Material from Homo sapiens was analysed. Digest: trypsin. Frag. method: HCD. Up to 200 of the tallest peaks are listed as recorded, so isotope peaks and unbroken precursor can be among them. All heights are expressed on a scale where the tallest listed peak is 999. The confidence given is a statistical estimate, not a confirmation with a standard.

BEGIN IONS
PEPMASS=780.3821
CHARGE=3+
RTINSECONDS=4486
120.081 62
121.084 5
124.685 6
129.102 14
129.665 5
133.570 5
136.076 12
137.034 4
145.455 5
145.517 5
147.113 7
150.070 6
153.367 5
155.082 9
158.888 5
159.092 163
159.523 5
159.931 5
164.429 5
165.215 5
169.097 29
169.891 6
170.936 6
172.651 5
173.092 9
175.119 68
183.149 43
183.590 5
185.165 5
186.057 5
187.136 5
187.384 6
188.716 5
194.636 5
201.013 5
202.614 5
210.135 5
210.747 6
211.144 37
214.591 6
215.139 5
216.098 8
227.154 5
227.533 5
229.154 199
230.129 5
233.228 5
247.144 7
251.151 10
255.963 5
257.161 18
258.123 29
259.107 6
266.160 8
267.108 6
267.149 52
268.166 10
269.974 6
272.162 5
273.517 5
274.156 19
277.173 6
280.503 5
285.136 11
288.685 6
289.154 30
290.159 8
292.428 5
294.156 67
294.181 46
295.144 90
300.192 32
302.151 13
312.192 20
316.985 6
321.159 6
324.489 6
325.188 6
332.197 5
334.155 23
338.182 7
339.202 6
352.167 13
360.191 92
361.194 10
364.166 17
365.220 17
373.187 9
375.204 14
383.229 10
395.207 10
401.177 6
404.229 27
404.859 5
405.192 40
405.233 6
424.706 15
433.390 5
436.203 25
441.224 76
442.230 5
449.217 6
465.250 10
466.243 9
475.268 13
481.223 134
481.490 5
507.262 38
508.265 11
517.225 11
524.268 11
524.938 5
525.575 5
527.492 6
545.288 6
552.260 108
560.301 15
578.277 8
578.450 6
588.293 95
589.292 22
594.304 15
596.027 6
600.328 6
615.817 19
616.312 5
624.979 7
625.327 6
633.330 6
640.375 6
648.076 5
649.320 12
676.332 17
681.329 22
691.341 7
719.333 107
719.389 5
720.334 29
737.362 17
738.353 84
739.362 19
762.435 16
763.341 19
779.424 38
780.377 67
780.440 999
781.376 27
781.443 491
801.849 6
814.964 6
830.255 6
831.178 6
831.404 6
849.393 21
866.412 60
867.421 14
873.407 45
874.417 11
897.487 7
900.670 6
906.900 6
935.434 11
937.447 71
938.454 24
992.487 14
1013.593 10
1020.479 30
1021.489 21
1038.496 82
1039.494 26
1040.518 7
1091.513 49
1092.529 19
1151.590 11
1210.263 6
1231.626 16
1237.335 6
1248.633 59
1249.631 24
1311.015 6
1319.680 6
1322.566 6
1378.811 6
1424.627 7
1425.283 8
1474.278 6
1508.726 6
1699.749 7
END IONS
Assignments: 175.119 -> y1 +R, 338.182 -> y2 +Y, 466.243 -> y3 +Q, 594.304 -> y4 +Q, 681.329 -> y5 +S, 738.353 -> y6 +G, 866.412 -> y7 +Q, 937.447 -> y8 +A, 1038.496 -> y9 +T, 1151.590 -> y10 +L, 1248.633 -> y11 +P, 1319.680 -> y12 +A, 294.156 -> b2 +[Carbamyl]-LH, 441.224 -> b3 +F, 588.293 -> b4 +F, 719.333 -> b5 +M, 873.407 -> b7 +PG, 1020.479 -> b8 +F, 1091.513 -> b9 +A, 321.159 -> y2-NH3, 449.217 -> y3-NH3, 849.393 -> y7-NH3, 424.706 -> y7-H2O++, 615.817 -> y11-H2O++, 992.487 -> b18-H2O++, 129.102 -> a1, 266.160 -> a2, 560.301 -> a4, 691.341 -> a5, 294.181 -> internal PLT-H2O, 302.151 -> internal PGF, 312.192 -> internal PLT, 373.187 -> internal PGFA, 383.229 -> internal APLT, 401.177 -> internal QGSQ, 120.081 -> Imm-F, 136.076 -> Imm-Y, 121.084 -> Imm-F isotope, 442.230 -> b3 isotope, 589.292 -> b4 isotope, 720.334 -> b5 isotope, 739.362 -> y6 isotope, 867.421 -> y7 isotope, 874.417 -> b7 isotope, 938.454 -> y8 isotope, 1021.489 -> b8 isotope, 1039.494 -> y9 isotope, 1249.631 -> y11 isotope
First choice: [Carbamyl]-LHFFMPGFAPLTAQGSQQYR (99%)
Modified residues: carbamylation on the N-terminus
Chemical formula: C108H155N29O28S
Calculated mass: 2338.1317 Da
Intensity explained: 28%
Protein match: Tubulin beta-1 chain (TUBB1, Q9H4B7)
Protein's organism: Homo sapiens
Neutral mass: 2338.124 Da